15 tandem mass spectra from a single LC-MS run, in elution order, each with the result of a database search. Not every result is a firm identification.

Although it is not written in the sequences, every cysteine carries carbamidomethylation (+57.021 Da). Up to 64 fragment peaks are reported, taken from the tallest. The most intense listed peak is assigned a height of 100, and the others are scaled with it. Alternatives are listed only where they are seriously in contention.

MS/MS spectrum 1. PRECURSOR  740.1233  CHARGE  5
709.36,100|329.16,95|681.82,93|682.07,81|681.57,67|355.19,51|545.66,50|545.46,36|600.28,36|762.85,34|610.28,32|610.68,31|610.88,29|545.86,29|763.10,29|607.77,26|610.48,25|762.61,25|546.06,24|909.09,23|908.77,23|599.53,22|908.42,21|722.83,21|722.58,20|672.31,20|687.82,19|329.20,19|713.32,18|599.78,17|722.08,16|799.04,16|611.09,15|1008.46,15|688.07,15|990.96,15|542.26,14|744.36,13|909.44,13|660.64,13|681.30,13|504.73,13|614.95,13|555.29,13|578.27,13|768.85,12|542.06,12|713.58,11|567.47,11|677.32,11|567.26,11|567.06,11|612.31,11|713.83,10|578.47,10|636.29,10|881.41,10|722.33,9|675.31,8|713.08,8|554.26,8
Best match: unknown

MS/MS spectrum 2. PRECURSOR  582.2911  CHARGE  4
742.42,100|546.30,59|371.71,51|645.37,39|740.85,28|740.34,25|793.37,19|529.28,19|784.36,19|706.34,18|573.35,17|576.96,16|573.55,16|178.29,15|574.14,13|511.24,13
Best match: EVHHKNWHEVNSSPVK(+114.04)ER
Match confidence: uncertain, 60%
Identified fragments: 371.71 (y5²⁺); 529.28 (y3-NH3); 546.30 (y3); 645.37 (y4); 740.34 (b12-H2O²⁺); 740.85 (b12-NH3²⁺); 742.42 (y5); 784.36 (b13-NH3²⁺)

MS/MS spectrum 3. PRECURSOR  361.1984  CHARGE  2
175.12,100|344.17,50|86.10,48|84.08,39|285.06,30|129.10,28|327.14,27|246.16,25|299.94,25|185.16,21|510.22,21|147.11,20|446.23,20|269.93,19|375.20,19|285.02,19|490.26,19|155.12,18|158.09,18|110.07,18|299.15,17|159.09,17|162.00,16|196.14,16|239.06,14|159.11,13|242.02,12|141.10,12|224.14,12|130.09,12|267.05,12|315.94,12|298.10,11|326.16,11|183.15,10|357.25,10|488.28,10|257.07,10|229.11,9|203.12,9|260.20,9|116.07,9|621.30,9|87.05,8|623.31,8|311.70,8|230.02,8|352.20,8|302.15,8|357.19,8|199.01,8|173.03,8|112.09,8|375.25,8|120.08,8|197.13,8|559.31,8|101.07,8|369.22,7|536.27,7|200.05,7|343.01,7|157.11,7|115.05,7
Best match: none found

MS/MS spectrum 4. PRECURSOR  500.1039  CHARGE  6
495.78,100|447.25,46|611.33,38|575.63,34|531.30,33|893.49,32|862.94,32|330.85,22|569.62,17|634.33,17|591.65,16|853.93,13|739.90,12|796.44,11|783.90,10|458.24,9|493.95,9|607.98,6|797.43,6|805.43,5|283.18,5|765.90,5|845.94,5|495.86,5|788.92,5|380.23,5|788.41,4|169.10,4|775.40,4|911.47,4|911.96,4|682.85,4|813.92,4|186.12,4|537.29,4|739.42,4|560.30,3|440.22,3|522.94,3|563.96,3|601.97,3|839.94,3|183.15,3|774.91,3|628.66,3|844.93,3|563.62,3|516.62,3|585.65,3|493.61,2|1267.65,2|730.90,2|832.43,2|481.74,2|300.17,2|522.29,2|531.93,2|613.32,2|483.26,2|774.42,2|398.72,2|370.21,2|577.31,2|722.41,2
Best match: GTGK(+114.04)PSRPSKPTVAMDPIAPPGKPQNPR
Match confidence: probable, 90%
Error: -0.8 ppm; Stretches of unproven order: G1-K4, P5-A14, P24-R28
Identified fragments: 169.10 (int(AP)); 186.12 (int(GK)); 283.18 (int(PGK)); 300.17 (int(GK(+114.04))); 330.85 (y9³⁺); 370.21 (y6²⁺); 380.23 (int(PPGK)); 398.72 (y7²⁺); 440.22 (b4-H2O); 447.25 (y8²⁺); 458.24 (b4); 493.61 (b14³⁺); 495.78 (y9²⁺); 531.30 (y10²⁺); 537.29 (b15³⁺); 575.63 (b16³⁺); 607.98 (b17³⁺); 611.33 (y5); 730.90 (b14-H2O²⁺); 739.42 (y6); 739.90 (b14²⁺); 796.44 (y7); 805.43 (b15²⁺); 853.93 (b16-H2O²⁺); 862.94 (b16²⁺); 893.49 (y8); 911.47 (b17²⁺)

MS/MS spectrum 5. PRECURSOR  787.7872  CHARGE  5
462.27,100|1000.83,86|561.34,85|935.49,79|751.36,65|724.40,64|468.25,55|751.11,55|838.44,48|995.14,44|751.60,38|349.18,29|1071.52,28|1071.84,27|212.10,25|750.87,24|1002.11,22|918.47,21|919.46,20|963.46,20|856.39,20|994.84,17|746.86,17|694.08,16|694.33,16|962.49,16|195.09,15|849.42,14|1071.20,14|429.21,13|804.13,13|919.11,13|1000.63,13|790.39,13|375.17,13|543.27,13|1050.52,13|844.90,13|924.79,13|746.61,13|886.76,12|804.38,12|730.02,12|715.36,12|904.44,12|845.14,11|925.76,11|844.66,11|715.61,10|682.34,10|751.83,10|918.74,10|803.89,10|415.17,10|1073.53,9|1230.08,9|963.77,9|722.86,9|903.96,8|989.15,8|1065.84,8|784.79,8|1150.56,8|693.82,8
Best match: HGGYKPTDKHK(+114.04)TDLNHENLKGGDDLDPNYVLSSR
Match confidence: uncertain, 55%
Runners-up: HGGYKPTDK(+114.04)HKTDLNHENLKGGDDLDPNYVLSSR, outside chance, 35%
Identified fragments for the first candidate: 195.09 (b2); 212.10 (int(PN)); 349.18 (y3); 375.17 (int(PNY)); 415.17 (b4); 462.27 (y4); 468.25 (y8²⁺); 543.27 (b5); 561.34 (y5); 682.34 (b11²⁺); 724.40 (y6); 790.39 (b13²⁺); 838.44 (y7); 856.39 (b8); 903.96 (b15²⁺); 918.47 (y8-NH3); 924.79 (b24³⁺); 935.49 (y8); 962.49 (b25³⁺); 963.46 (b16-H2O²⁺); 1000.83 (b26³⁺); 1050.52 (y9); 1071.20 (b28³⁺); 1150.56 (b19²⁺)

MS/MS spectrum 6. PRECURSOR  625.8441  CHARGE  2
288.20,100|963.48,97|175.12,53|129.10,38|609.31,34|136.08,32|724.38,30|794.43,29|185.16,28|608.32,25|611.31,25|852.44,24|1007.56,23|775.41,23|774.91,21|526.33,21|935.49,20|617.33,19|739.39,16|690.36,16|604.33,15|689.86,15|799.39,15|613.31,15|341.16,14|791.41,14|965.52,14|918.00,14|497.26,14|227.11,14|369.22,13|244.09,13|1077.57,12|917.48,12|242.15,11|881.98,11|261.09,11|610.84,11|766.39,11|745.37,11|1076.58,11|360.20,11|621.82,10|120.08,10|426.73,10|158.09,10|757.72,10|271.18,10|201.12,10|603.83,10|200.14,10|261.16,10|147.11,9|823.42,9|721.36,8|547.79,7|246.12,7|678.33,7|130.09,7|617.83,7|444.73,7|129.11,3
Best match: no peptide assigned

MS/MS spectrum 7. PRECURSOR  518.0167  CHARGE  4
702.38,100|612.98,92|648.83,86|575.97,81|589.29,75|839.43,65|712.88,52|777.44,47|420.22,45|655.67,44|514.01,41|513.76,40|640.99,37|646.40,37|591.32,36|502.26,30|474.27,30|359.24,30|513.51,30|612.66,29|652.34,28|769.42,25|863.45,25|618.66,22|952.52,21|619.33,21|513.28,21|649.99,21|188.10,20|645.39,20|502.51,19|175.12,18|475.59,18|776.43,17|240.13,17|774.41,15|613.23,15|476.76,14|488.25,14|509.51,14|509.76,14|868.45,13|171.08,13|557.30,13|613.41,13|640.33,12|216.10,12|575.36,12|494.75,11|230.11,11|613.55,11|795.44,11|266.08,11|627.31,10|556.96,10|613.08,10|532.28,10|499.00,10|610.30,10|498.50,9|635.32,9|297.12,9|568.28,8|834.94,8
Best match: NTQGMLKDTQLHLDDALR
Match confidence: secure, 99%
Error: +0.3 ppm; Stretches of unproven order: T9-Q10, A16-L17
Identified fragments: 175.12 (y1); 188.10 (a2); 216.10 (b2); 230.11 (int(TQ)); 359.24 (y3); 420.22 (y7²⁺); 474.27 (y4); 475.59 (y12³⁺); 476.76 (y8²⁺); 513.28 (y13³⁺); 513.51 (p-H2O⁴⁺); 513.76 (p-NH3⁴⁺); 514.01 (p-NH3⁴⁺ iso1); 532.28 (y9-NH3²⁺); 556.96 (y14³⁺); 557.30 (y14³⁺ iso1); 575.97 (y15³⁺); 589.29 (y5); 591.32 (y10²⁺); 618.66 (y16³⁺); 640.33 (y11-NH3²⁺); 648.83 (y11²⁺); 652.34 (y17³⁺); 702.38 (y6); 712.88 (y12²⁺); 769.42 (y13²⁺); 834.94 (y14²⁺); 839.43 (y7); 863.45 (y15²⁺); 952.52 (y8)

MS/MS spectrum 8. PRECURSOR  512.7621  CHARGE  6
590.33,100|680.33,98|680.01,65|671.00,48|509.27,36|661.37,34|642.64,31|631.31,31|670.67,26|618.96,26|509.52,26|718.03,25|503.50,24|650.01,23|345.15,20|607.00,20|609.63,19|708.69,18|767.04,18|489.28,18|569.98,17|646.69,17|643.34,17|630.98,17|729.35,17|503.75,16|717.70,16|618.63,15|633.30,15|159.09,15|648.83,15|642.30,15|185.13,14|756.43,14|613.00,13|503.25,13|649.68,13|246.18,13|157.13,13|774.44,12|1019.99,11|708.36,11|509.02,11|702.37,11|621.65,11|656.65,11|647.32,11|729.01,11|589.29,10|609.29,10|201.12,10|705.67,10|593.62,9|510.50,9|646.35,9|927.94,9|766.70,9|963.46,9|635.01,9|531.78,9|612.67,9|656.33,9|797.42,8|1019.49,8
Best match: IAVGIHHAHHHYHHGWFIM(+15.99)IATGWVK
Match confidence: probable, 90%
Error: -3.7 ppm; Stretches of unproven order: I1-A2, V3-W16, G23-W24, V25-K26
Identified fragments: 157.13 (a2); 159.09 (W immonium); 185.13 (b2); 246.18 (y2); 345.15 (int(TGW)); 489.28 (y4); 509.27 (y9-NH3²⁺); 590.33 (y5); 630.98 (b16³⁺); 631.31 (b16³⁺ iso1); 643.34 (y6-H2O); 661.37 (y6); 680.01 (b17³⁺); 717.70 (b18³⁺); 718.03 (b18³⁺ iso1); 756.43 (y7-H2O); 766.70 (b19³⁺); 767.04 (b19³⁺ iso1); 774.44 (y7); 1019.49 (b17²⁺); 1019.99 (b17²⁺ iso1)

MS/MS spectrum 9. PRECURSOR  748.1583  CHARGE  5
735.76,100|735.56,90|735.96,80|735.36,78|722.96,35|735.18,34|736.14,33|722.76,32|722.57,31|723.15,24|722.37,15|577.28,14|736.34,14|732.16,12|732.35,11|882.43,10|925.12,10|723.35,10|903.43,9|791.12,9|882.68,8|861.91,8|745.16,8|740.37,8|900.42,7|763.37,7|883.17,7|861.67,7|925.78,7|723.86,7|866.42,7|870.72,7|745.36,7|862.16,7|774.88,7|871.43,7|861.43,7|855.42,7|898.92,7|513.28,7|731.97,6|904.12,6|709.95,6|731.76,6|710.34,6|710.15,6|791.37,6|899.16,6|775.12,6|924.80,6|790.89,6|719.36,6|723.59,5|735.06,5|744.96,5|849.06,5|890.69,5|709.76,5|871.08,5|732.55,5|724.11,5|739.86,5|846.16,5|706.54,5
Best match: no peptide assigned

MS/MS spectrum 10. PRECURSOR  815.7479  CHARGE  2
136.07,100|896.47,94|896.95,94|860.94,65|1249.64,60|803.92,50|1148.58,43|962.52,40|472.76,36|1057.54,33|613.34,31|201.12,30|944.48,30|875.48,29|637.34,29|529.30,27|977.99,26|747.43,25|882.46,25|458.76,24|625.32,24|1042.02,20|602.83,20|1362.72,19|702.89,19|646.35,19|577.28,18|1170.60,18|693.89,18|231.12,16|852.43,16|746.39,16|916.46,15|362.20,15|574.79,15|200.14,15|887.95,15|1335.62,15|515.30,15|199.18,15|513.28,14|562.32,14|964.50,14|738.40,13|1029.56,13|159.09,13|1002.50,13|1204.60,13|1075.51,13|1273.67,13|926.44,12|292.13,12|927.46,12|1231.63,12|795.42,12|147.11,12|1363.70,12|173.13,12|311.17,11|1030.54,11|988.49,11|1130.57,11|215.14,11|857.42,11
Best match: not identified

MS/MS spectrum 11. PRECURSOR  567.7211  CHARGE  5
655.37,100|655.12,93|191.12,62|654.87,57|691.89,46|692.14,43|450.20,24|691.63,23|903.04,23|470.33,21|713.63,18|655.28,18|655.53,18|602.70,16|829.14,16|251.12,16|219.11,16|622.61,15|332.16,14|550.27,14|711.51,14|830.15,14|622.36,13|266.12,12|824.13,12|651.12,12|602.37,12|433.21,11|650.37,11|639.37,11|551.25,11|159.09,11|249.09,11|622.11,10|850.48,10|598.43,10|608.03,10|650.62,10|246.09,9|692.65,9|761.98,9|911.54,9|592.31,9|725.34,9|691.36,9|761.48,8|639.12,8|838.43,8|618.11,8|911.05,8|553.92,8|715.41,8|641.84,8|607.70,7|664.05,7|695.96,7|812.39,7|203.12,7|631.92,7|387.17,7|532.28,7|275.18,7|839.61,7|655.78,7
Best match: AFM(+15.99)NVKHWPWMKLYFKIKPLLK
Match confidence: favoured, 70%
Runners-up: AFMNVKHWPWM(+15.99)KLYFKIKPLLK, outside chance, 15%
Identified fragments for the first candidate: 159.09 (W immonium); 191.12 (a2); 219.11 (b2); 470.33 (y4); 598.43 (y5); 602.37 (y14³⁺); 602.70 (y14³⁺ iso1); 631.92 (y10²⁺); 695.96 (y11²⁺); 711.51 (y6); 761.48 (y12²⁺); 761.98 (y12²⁺ iso1); 839.61 (y7); 903.04 (y14²⁺)

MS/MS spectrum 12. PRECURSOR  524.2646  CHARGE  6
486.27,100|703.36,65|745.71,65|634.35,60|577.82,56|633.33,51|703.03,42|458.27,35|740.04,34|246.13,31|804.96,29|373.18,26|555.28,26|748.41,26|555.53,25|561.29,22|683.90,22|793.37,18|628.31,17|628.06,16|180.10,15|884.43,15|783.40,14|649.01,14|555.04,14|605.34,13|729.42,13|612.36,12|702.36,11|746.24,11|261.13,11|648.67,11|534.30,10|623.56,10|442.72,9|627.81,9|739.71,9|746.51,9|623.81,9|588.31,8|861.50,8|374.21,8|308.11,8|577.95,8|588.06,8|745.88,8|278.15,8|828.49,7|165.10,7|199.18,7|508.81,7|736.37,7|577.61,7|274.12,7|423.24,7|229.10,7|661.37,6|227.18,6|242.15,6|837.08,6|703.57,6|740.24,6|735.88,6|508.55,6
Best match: RESIFCIQYNVRAFMNVKHWPWMK
Match confidence: probable, 90%
Error: -0.6 ppm; Stretches of unproven order: R1-S3, N10-K18, H19-W20, P21-W22, M23-K24
Identified fragments: 261.13 (y2-NH3); 278.15 (y2); 373.18 (b3); 442.72 (y6²⁺); 458.27 (a4); 486.27 (b4); 561.29 (y4); 605.34 (a5); 633.33 (b5); 648.67 (y15³⁺); 649.01 (y15³⁺ iso1); 703.03 (y16³⁺); 703.36 (y16³⁺ iso1); 745.71 (y17³⁺); 783.40 (y18³⁺); 793.37 (b6); 884.43 (y6)

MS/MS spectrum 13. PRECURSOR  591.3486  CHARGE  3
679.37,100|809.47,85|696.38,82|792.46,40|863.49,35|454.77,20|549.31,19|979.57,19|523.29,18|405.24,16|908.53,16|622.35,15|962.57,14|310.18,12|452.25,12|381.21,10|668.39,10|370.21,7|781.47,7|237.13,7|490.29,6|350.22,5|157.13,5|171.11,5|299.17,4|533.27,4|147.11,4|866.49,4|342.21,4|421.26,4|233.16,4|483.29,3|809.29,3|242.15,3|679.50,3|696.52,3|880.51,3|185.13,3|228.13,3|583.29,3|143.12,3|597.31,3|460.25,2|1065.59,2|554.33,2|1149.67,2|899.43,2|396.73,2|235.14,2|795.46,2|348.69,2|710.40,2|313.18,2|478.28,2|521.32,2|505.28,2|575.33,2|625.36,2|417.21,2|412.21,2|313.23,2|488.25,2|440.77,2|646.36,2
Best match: no confident match
Part of the spectrum fits: VHIAGAFIVALGVAAAYK [z=3] - 147.11 (y1); 237.13 (b2); 310.18 (y2); 350.22 (b3); 381.21 (y3); 421.26 (b4); 452.25 (y4); 478.28 (b5); 523.29 (y5); 549.31 (b6); 622.35 (y6); 679.37 (y7); 696.38 (b7); 792.46 (y8); 809.47 (b8); 863.49 (y9); 908.53 (b9); 962.57 (y10); 979.57 (b10)

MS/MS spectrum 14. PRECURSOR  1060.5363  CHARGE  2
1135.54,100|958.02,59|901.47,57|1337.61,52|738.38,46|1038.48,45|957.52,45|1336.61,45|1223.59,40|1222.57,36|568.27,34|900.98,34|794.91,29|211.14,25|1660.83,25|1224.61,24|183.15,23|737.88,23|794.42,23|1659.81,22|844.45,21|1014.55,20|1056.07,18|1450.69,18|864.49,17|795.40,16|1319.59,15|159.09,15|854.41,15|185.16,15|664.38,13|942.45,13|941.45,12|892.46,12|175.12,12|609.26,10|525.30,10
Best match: unassigned

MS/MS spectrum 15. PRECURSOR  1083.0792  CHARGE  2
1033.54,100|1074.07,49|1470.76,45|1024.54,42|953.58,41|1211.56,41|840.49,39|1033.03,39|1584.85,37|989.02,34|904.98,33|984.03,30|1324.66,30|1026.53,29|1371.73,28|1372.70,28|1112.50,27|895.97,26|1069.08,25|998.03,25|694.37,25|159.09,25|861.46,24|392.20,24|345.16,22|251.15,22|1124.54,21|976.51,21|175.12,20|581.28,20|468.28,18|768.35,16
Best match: no confident match

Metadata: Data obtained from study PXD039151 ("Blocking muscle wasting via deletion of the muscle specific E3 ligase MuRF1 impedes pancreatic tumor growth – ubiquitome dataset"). Sample organism: Mus musculus. The study asks whether the muscle-specific E3 ubiquitin ligase MuRF1 is required for muscle wasting caused by pancreatic cancer. Wild-type and MuRF1 knockout mice received orthotopic KPC pancreatic tumor cells or saline (sham), and tibialis anterior muscles were collected over tumor progression. This dataset covers the ubiquitinome, measured on pooled muscle samples per group. Experimental condition: material: tibialis anterior muscle (pooled); extract: diGly (K-ε-GG) ubiquitin remnant peptide enrichment. The peptides result from digestion with trypsin. Spectra from Orbitrap Fusion Lumos, fragmentation method HCD.